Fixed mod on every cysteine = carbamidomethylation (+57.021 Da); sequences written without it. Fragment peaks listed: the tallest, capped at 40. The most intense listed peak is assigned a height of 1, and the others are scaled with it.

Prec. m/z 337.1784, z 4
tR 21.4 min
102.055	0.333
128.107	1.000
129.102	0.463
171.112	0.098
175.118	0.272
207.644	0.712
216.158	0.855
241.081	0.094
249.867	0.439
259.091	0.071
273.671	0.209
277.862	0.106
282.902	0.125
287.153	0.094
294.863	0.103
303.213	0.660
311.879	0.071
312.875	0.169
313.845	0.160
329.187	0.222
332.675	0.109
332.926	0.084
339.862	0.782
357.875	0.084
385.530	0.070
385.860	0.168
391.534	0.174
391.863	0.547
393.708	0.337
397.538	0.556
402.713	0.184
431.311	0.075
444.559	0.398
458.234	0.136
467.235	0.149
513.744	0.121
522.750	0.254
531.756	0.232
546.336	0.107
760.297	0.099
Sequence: [Acetyl]-LKEEEEDKKR (confidence 0.99)
Modifications: acetylation on the N-terminus
Elemental formula: C56H96N16O22
Mass error: -3.0 ppm
Share of listed intensity explained: 61%
Bonds covered: 8 of 9
Measured neutral mass: 1344.684 Da
Assigned peaks: 102.055 imm(E) | 128.107 a1+ | 175.118 y1+ | 207.644 y3-NH3++ | 216.158 y3++ | 241.081 EE-H2O internal | 259.091 EE internal | 273.671 y4++ | 303.213 y2+ | 329.187 y5-H2O++ | 332.675 p-H2O++++ | 332.926 p-H2O++++ M+1 | 393.708 y6-H2O++ | 397.538 y9+++ | 402.713 y6++ | 431.311 y3+ | 458.234 y7-H2O++ | 467.235 y7++ | 522.750 y8-H2O++ | 531.756 y8++ | 546.336 y4+

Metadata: Source species: Homo sapiens. Digested with trypsin. Fragmented by HCD.